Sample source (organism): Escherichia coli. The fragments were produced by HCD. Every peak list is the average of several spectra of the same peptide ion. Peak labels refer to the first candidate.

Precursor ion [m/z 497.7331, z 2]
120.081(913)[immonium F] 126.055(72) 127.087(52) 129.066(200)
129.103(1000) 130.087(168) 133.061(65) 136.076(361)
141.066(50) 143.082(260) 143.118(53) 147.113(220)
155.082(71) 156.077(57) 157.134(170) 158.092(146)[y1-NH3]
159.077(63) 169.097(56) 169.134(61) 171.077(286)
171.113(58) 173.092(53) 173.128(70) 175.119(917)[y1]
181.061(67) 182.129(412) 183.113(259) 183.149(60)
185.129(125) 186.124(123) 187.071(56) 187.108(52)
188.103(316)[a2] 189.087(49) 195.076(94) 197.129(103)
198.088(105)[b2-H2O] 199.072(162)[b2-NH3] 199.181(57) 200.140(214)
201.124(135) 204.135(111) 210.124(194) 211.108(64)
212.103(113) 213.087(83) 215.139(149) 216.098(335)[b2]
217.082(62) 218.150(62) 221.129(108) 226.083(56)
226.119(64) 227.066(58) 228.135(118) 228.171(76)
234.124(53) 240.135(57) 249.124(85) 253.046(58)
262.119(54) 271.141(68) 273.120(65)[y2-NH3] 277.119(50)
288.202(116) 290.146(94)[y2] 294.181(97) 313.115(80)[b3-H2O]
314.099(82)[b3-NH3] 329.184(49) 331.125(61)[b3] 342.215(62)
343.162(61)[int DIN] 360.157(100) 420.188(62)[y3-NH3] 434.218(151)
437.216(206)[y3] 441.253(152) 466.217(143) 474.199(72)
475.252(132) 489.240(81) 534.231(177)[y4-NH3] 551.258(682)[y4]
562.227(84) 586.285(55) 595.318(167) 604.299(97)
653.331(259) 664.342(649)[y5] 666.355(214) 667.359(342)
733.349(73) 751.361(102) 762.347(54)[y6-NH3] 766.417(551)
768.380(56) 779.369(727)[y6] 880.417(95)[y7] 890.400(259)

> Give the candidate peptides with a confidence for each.
1) NTDINFDR | high

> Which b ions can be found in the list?
b2 and b3.